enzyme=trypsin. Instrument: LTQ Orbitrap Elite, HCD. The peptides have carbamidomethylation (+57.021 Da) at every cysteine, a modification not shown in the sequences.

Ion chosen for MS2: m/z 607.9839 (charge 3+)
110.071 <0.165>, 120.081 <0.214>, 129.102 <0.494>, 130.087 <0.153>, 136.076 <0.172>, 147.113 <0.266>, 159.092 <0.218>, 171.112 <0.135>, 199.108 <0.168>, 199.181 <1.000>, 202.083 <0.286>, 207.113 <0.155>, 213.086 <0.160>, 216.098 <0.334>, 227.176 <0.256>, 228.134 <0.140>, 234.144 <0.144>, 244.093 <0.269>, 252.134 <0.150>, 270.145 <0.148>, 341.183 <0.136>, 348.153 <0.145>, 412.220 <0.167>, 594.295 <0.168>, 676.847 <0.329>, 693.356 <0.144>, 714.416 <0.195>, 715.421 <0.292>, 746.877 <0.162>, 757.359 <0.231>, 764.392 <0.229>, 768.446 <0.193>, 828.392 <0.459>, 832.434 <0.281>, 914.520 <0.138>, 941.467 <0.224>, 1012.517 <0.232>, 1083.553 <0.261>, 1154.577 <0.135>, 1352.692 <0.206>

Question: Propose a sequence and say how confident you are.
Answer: IINEPTAAAIAYGM(ox)DKK (99%)

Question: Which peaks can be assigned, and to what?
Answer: 199.181: a2 | 129.102: y1-H2O | 828.392: y7 | 216.098: NE-CO internal | 676.847: y13++ | 244.093: NE internal | 147.113: y1 | 1083.553: y10 | 227.176: b2 | 1012.517: y9 | 757.359: y6 | 764.392: y7-CH4SO | 941.467: y8 | 1352.692: y13 | 136.076: Imm-Y | 199.108: PT internal | 594.295: y5 | 412.220: PTAAA internal | 130.087: y1-NH3 | 252.134: PTA-H2O internal | 270.145: PTA internal | 693.356: y6-CH4SO | 228.134: IN internal | 341.183: PTAA internal | 171.112: PT-CO internal | 1154.577: y11